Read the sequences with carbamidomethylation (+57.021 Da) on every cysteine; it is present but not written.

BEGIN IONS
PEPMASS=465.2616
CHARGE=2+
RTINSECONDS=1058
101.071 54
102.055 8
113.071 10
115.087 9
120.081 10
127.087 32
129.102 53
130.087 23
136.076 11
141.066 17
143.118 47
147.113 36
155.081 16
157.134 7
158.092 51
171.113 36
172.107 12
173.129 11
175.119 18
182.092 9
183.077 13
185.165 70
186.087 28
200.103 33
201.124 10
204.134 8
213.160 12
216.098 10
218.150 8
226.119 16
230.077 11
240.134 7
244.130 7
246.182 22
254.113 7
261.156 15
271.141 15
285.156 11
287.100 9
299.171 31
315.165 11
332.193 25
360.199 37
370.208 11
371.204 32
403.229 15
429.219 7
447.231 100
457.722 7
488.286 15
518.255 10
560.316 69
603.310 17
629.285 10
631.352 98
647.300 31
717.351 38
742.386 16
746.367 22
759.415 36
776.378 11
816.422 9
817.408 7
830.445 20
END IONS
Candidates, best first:
#1 VAQALSGAGR | near certain, 99%
Modifications: none; Precursor mass error: -0.4 ppm; Intensity explained: 53%; Backbone bonds with an ion: 7 of 9
Ion assignments:
- y1, 175.12
- y4, 360.20
- y5, 447.23
- y6, 560.32
- y7, 631.35
- y8, 759.42
- y9, 830.45
- b2, 171.11
- b3, 299.17
- b4, 370.21
- y1-NH3, 158.09
- y5-H2O, 429.22
- y8-NH3, 742.39
- y8-H2O++, 371.20
- a2, 143.12
- internal AQ-CO, 172.11
- internal LS-CO, 173.13
- internal GAG, 186.09
- internal AQ, 200.10
- internal LS, 201.12
- internal SGA, 216.10
- internal AQA, 271.14
- Imm-Q, 101.07

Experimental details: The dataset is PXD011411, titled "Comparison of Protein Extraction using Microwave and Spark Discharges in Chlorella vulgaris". The sample was prepared from Chlorella vulgaris. Sample details: material: whole cells; treatment: spark discharge; extract: pellet; time: directly processed. The enzyme used for digestion was trypsin. Note that the data were acquired on Q Exactive with HCD fragmentation.